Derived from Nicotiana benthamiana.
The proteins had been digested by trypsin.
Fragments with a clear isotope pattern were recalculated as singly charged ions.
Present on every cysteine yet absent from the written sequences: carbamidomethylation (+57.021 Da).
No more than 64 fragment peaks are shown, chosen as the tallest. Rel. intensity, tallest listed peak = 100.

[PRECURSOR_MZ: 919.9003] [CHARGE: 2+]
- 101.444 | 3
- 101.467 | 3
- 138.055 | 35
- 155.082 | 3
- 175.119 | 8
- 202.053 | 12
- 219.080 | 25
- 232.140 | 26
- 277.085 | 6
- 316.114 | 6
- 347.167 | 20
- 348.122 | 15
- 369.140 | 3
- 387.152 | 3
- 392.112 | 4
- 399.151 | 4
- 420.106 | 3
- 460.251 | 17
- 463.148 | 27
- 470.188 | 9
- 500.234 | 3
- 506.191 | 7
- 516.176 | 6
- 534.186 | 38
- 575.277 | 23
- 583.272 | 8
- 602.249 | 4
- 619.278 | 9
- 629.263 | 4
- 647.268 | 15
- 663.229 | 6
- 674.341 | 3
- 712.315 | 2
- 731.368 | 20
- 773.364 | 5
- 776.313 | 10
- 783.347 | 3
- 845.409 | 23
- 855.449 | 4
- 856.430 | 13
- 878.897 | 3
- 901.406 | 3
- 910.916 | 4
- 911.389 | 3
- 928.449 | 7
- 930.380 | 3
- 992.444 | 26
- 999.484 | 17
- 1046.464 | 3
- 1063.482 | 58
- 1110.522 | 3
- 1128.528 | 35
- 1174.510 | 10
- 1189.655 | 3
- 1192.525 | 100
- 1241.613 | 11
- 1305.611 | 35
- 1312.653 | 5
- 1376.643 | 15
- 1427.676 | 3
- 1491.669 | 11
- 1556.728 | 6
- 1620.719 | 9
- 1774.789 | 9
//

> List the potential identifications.
AM(+15.99)EDAIEAM(+15.99)NGVDLDGR (99%)

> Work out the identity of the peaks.
155.082: b2-CH4SO, 175.119: y1, 219.080: b2, 232.140: y2, 277.085: int. M(+15.99)E, 316.114: int. EDA, 347.167: y3, 348.122: b3, 392.112: int. M(+15.99)ED, 399.151: b4-CH4SO, 460.251: y4, 463.148: b4, 470.188: b5-CH4SO, 506.191: a5, 516.176: b5-H2O, 534.186: b5, 575.277: y5, 583.272: b6-CH4SO, 619.278: a6, 629.263: b6-H2O, 647.268: b6, 674.341: y6, 712.315: b7-CH4SO, 731.368: y7, 776.313: b7, 783.347: b8-CH4SO, 845.409: y8, 911.389: precursor-NH3^2, 928.449: y9-CH4SO, 992.444: y9, 999.484: y10-CH4SO, 1046.464: y10-NH3, 1063.482: y10, 1128.528: y11-CH4SO, 1174.510: y11-H2O, 1192.525: y11, 1241.613: y12-CH4SO, 1305.611: y12, 1312.653: y13-CH4SO, 1376.643: y13, 1427.676: y14-CH4SO, 1491.669: y14, 1620.719: y15

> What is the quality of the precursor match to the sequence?
theoretical_mz=919.8984; error=+2.1 ppm.